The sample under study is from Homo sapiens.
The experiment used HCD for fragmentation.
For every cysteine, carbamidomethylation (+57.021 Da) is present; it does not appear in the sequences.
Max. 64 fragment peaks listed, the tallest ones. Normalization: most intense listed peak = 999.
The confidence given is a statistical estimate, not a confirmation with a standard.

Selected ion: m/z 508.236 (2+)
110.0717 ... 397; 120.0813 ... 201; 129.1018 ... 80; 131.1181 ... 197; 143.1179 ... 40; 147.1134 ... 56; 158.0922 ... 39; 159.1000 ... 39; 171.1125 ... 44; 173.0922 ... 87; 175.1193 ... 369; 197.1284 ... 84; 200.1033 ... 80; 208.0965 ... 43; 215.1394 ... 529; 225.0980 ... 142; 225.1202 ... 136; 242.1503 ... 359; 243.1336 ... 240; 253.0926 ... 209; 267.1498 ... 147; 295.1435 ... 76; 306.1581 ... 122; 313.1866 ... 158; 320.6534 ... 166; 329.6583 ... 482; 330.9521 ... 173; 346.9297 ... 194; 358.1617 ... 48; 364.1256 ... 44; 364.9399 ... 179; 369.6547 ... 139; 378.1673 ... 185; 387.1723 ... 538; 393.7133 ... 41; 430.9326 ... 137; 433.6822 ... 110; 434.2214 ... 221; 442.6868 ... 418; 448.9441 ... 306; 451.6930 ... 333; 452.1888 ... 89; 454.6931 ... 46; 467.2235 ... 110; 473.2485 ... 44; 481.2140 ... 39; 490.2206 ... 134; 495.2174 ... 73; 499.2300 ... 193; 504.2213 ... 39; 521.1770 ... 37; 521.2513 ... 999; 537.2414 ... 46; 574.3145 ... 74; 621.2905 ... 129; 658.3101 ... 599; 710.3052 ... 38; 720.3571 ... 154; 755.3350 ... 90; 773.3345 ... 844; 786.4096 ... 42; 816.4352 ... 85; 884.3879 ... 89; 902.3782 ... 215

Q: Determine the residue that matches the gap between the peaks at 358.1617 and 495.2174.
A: The difference is 137.0557, which corresponds to histidine (H), residue mass 137.0589.

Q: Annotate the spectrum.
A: 175.1193 is y1+ +R; 306.1581 is y2+ +M; 434.2214 is y3+ +Q; 521.2513 is y4+ +S; 658.3101 is y5+ +H; 329.6583 is y5++; 773.3345 is y6+ +D; 387.1723 is y6++; 902.3782 is y7+ +E; 451.6930 is y7++; 243.1336 is b2+ +LE; 358.1617 is b3+ +D; 495.2174 is b4+ +H; 710.3052 is b6+ +SQ; 158.0922 is y1-NH3+; 504.2213 is y4-NH3+; 320.6534 is y5-H2O++; 755.3350 is y6-H2O+; 378.1673 is y6-H2O++; 442.6868 is y7-H2O++; 225.1202 is b2-H2O+; 215.1394 is a2+; 467.2235 is a4+; 499.2300 is parent-H2O++; 225.0980 is int. HS; 253.0926 is int. DH; 110.0717 is immonium H

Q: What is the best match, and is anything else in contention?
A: LEDHSQMR
Match confidence: 99%